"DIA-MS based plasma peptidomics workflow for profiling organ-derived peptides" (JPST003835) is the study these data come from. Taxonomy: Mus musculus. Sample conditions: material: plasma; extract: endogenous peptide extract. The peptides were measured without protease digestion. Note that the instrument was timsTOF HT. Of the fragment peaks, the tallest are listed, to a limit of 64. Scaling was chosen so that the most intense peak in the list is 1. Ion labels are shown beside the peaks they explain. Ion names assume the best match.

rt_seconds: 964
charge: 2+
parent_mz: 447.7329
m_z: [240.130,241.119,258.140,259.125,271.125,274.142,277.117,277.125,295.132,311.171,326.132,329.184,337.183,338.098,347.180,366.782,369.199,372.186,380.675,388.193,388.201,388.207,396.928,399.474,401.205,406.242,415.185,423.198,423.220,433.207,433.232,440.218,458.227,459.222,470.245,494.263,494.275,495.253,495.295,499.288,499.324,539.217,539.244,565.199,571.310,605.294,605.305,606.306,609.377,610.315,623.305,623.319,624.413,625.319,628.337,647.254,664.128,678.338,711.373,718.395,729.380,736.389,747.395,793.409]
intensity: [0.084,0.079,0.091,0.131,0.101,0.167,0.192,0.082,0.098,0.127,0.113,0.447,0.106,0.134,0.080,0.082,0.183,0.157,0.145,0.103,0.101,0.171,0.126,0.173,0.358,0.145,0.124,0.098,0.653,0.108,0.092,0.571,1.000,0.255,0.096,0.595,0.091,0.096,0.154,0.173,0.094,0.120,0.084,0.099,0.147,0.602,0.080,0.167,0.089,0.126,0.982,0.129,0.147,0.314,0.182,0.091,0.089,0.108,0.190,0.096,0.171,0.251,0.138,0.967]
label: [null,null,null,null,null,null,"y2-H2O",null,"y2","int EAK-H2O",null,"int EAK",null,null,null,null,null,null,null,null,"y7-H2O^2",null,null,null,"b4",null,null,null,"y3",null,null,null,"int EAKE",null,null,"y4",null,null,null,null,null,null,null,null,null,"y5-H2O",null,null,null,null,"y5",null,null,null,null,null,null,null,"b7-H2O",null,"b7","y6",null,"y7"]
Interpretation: TGIEAKEF, 99%
Calculated monoisotopic mass: 893.4494 Da
Error: +2.0 ppm
Intensity explained: 50%
Bond coverage: 7 of 7
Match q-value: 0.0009
Protein: MKIAA3013 protein (Scaf11, Q6ZPE9)
Order not shown by the fragments: none